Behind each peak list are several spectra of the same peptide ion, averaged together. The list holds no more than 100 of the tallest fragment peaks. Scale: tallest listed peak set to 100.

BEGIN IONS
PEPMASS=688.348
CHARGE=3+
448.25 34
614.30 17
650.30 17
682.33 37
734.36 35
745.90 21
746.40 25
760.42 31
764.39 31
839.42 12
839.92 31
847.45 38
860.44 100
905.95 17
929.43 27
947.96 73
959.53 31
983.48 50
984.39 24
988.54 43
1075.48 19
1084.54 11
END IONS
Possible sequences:
1. PASMADAQGFVKPLSDVMAK, probability 0.90
Elemental formula: C90H147N23O28S2
Monoisotopic mass: 2062.0227 Da
Matched intensity: 58%
Peak labels:
y4: 448.25
y6: 650.30
precursor-H2O^3: 682.33
y14^2: 745.90
y14^2 isotope: 746.40
y8: 860.44
y18^2: 947.96
y19^2: 983.48
y9: 988.54
b11: 1075.48

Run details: Sample source (organism): Zea mays. The spectra were recorded with CID fragmentation.